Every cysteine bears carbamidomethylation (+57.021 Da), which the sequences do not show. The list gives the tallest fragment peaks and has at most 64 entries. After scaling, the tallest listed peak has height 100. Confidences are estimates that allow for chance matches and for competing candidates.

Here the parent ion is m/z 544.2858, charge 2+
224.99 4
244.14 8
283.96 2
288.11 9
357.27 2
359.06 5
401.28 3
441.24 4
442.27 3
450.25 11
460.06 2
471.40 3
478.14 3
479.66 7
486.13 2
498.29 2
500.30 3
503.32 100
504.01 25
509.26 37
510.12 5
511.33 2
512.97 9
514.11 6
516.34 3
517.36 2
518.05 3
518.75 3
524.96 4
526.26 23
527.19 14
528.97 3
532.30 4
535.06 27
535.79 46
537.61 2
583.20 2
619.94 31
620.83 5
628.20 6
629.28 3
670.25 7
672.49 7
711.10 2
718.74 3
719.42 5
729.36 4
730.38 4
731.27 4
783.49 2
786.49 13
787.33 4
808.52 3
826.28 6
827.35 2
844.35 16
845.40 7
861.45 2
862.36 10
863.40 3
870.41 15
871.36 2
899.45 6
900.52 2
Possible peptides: {"TSLGTTPADPK": "almost certain"}
Molecular formula: C46H78N12O18
Explained intensity: 26%
Bonds covered: 4 of 10
Species: Ceratopteris richardii
Neutral mass: 1086.557 Da
Order not shown by the fragments: T1-S2, G4-T5, T6-D9, P10-K11
Peak identities:
ion	m/z
y2 +PK	244.14
y6	628.20
y8 +GT	786.49
y9 +L	899.45
y9^2	450.25
b9	844.35
y5-H2O	509.26
b9-H2O	826.28
prec-H2O^2	535.06
y6+i	629.28
y8+i	787.33
b9+i	845.40
y9+i	900.52

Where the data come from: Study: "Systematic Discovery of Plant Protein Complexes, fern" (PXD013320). Biological source: Ceratopteris richardii. Conditions of this sample: run type: fraction series; material: frond extract; extract: native extract, size exclusion chromatography. Digestion was done with trypsin. Spectra from Orbitrap Fusion. Fragments were measured at unit resolution, so match them within 0.5 m/z.